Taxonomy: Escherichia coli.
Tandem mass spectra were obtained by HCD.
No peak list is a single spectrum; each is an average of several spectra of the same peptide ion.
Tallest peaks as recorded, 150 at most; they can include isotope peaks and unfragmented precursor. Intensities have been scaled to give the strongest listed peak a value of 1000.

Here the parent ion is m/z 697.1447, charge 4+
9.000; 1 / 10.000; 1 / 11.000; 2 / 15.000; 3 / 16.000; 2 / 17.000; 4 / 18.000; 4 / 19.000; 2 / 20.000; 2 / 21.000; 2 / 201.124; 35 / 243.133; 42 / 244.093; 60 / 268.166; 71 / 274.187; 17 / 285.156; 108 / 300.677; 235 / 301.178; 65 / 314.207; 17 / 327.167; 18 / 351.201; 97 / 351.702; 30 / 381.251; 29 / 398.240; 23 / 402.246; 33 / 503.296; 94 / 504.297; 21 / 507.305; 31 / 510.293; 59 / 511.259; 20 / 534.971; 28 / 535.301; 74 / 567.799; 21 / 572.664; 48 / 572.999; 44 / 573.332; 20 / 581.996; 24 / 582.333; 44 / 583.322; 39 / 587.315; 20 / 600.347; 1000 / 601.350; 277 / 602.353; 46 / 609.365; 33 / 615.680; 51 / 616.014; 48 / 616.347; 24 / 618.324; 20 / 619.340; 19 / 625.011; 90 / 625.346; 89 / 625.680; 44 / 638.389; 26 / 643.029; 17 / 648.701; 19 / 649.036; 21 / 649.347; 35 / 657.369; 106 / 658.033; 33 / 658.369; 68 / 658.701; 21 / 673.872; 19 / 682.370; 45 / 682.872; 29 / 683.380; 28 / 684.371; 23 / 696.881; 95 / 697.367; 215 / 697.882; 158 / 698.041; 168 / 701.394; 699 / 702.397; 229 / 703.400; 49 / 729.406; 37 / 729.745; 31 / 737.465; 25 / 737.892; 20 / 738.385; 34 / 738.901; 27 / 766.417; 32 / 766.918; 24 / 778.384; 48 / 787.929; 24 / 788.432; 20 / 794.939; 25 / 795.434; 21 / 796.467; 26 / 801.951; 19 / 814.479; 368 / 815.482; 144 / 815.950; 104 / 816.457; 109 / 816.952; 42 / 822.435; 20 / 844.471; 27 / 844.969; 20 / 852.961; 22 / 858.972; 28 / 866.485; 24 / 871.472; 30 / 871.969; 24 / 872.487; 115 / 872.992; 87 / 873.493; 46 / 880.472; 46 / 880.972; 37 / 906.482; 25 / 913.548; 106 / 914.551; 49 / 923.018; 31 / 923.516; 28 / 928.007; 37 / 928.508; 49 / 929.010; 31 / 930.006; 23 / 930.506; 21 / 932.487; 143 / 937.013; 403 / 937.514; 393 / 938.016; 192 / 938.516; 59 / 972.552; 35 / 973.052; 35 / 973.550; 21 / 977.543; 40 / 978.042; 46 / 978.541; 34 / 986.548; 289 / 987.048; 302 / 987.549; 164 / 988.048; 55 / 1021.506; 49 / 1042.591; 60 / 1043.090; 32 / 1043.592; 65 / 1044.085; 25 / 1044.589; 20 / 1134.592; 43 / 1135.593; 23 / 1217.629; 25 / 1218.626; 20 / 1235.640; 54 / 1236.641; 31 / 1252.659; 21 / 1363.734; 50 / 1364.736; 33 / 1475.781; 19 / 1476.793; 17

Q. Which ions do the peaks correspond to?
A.
  274.187 y(2) +VR
  402.246 y(3) +Q
  503.296 y(4) +T
  600.347 y(5) +P
  300.677 y(5)²⁺
  701.394 y(6) +T
  351.201 y(6)²⁺
  814.479 y(7) +I
  913.548 y(8) +V
  1042.591 y(9) +E
  285.156 b(3) +GVQ
  398.240 b(4) +L
  535.301 b(5) +H
  649.347 b(6) +N
  778.384 b(7) +E
  906.482 b(8) +K
  1021.506 b(9) +D
  511.259 b(9)²⁺
  1134.592 b(10) +L
  567.799 b(10)²⁺
  1235.640 b(11) +T
  618.324 b(11)²⁺
  1363.734 b(12) +K
  682.370 b(12)²⁺
  766.417 b(14)²⁺ +PA
  815.950 b(15)²⁺ +V
  872.487 b(16)²⁺ +L
  581.996 b(16)³⁺
  937.013 b(17)²⁺ +E
  625.011 b(17)³⁺
  986.548 b(18)²⁺ +V
  658.033 b(18)³⁺
  729.406 b(20)³⁺ +IT
  582.333 y(5)-H2O
  583.322 y(5)-NH3
  684.371 y(6)-NH3
  796.467 y(7)-H2O
  1217.629 b(11)-H2O
  928.007 b(17)-H2O²⁺
  928.508 b(17)-NH3²⁺
  977.543 b(18)-H2O²⁺
  507.305 a(5)
  243.133 internal-LE
  244.093 internal-NE
  268.166 internal-PAV
  314.207 internal-VIT
  327.167 internal-PTQ
  381.251 internal-PAVL
  510.293 internal-PAVLE
  609.365 internal-PAVLEV
  301.178 y(5)²⁺ isotope
  351.702 y(6)²⁺ isotope
  504.297 y(4) isotope
  601.350 y(5) isotope
  602.353 y(5) 2nd isotope
  625.346 b(17)³⁺ isotope
  625.680 b(17)³⁺ 2nd isotope
  658.369 b(18)³⁺ isotope
  658.701 b(18)³⁺ 2nd isotope
  682.872 b(12)²⁺ isotope
  683.380 b(12)²⁺ 2nd isotope
  702.397 y(6) isotope
  703.400 y(6) 2nd isotope
  729.745 b(20)³⁺ isotope
  766.918 b(14)²⁺ isotope
  815.482 y(7) isotope
  816.457 b(15)²⁺ isotope
  816.952 b(15)²⁺ 2nd isotope
  872.992 b(16)²⁺ isotope
  873.493 b(16)²⁺ 2nd isotope
  914.551 y(8) isotope
  929.010 b(17)-NH3²⁺ isotope
  937.514 b(17)²⁺ isotope
  938.016 b(17)²⁺ 2nd isotope
  938.516 b(17)²⁺ 3rd isotope
  978.042 b(18)-H2O²⁺ isotope
  978.541 b(18)-H2O²⁺ 2nd isotope
  987.048 b(18)²⁺ isotope
  987.549 b(18)²⁺ 2nd isotope
  988.048 b(18)²⁺ 3rd isotope
  1043.592 y(9) isotope
  1044.589 y(9) 2nd isotope
  1135.593 b(10) isotope
  1218.626 b(11)-H2O isotope
  1236.641 b(11) isotope
  1364.736 b(12) isotope

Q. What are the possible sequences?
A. GVQLHNEKDLTKPAVLEVITPTQVR
Chance of being right: 0.99

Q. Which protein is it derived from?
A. Ribosomal small subunit pseudouridine synthase A (rsuA, P0AA43), residues 151 to 175.

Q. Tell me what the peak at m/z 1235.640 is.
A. Peak at m/z 1235.640, assigned b(11): the first 11 residues (GVQLHNEKDLT), charge 1+.

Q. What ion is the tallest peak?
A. m/z 600.347, ion y(5), the last 5 residues (PTQVR), charge 1+.

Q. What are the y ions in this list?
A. y2, y3, y4, y5, y6, y7, y8 and y9.